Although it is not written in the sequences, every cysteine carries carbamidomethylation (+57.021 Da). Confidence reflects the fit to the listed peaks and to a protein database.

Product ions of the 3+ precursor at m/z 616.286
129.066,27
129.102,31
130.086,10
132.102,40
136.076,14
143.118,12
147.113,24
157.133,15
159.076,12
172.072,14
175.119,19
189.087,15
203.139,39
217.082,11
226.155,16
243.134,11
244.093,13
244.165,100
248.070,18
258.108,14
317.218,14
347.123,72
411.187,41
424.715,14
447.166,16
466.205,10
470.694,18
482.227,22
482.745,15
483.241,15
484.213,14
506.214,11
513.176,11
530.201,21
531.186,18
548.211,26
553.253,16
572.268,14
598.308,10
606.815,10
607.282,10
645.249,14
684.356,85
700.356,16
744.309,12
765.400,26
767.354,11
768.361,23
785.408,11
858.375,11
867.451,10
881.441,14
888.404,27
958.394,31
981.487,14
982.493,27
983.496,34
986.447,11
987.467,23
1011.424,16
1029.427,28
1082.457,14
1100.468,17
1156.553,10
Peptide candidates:
1. ASSSGGM(+15.99)VGFANPDQHLR: 60%
2. another sequence or form: 40%
Precursor neutral mass: 1845.836 Da
Matched peaks:
ion	m/z
y1	175.12
y6	765.40
y17^2+	888.40
b2	159.08
b12	1082.46
Another precursor seems to contribute: GNAGM(+15.99)TPPTDAAI, charge 2, m/z 616.28; its peaks: y1 132.10, b2 172.07, y2 203.14, b5 447.17, b6 548.21, y7 684.36, y8 785.41, b10 958.39, b11 1029.43, b12 1100.47

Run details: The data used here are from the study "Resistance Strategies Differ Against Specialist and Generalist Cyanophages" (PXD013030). The sample: organism: Synechococcus; treatment: uninfected. Proteins were digested with trypsin. Instrument = Q Exactive; fragmentation = HCD.